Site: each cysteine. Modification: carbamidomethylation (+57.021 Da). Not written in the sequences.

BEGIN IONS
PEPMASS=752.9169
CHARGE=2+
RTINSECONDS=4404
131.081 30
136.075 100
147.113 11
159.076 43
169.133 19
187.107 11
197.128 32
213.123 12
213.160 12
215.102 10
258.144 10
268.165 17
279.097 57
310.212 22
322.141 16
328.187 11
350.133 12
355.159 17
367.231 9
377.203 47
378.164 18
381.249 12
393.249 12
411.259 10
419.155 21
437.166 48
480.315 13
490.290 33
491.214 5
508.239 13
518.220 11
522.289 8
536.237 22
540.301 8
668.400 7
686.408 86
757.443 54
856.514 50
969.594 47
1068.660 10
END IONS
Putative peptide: SAYDVIVAPVITEK, probability 0.99
Formula: C69H113N15O22; Explained intensity: 93%
Fragment ions:
* 131.081 = a2
* 136.075 = imm(Y)
* 147.113 = y1
* 159.076 = b2
* 169.133 = PV-28 internal
* 187.107 = DV-28 internal
* 197.128 = PV internal
* 213.160 = VI internal
* 215.102 = DV internal
* 258.144 = y2-18
* 268.165 = VAP internal
* 279.097 = YD internal
* 310.212 = PVI internal
* 322.141 = b3
* 328.187 = DVI internal
* 350.133 = AYD internal
* 367.231 = VAPV internal
* 377.203 = y3
* 378.164 = YDV internal
* 381.249 = IVAP internal
* 411.259 = PVIT internal
* 419.155 = b4-18
* 437.166 = b4
* 490.290 = y4
* 508.239 = a5
* 518.220 = b5-18
* 536.237 = b5
* 540.301 = PVITE internal
* 668.400 = y6-18
* 686.408 = y6
* 757.443 = y7
* 856.514 = y8
* 969.594 = y9
* 1068.660 = y10

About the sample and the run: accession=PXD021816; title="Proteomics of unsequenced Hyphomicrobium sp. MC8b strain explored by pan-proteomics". organism=Hyphomicrobium sp. MC8b. The sample: strain: MC8b; material: cells; medium: mineral minimal medium; time: exponential phase; genome: PRJEB40967. Protease for the digest: trypsin. Measurements were performed with Q Exactive HF as the instrument.